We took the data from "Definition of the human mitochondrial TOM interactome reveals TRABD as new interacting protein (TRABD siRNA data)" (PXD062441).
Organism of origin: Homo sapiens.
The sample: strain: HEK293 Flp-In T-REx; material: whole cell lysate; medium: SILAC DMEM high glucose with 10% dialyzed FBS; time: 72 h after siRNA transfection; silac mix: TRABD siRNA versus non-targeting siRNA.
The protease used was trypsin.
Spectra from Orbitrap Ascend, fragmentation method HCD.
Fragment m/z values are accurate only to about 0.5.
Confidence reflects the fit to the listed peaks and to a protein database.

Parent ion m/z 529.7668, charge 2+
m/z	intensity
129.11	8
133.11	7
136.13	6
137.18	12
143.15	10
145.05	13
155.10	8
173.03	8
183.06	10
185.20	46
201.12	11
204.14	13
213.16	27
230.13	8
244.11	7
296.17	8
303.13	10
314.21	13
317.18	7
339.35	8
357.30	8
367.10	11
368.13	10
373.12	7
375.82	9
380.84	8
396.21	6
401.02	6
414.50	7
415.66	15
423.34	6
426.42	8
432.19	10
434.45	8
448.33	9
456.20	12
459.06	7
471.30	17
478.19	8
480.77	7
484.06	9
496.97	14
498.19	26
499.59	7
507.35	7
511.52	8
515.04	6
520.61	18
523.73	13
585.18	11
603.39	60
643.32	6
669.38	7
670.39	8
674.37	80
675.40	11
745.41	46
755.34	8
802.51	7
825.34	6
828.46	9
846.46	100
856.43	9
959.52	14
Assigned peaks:
mz,ion
432.19,y3 +SC[Carbamidomethyl]R[Label:13C(6)15N(4)]
603.39,y5 +GN
674.37,y6 +A
745.41,y7 +A
846.46,y8 +T
959.52,y9 +L
213.16,b2 +VL
314.21,b3 +T
456.20,b5 +AA
828.46,y8-18
296.17,b3-18
856.43,b9-18
357.30,a4
185.20,y1 or a2
675.40,y6 iso1
Likeliest peptide: VLTAAGNSC[Carbamidomethyl]R[Label:13C(6)15N(4)]
Certainty: 99%
Modifications: carbamidomethylation on C9 and a heavy SILAC label on R10; Chemical formula: C35[13C]6H73N11[15N]4O15S; Theoretical neutral mass: 1057.5214 Da; Mass error: -2.2 ppm; Intensity explained: 50%; Cleavages seen: 6 of 9; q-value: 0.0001; Organism: Homo sapiens; Observed mass: 1057.519 Da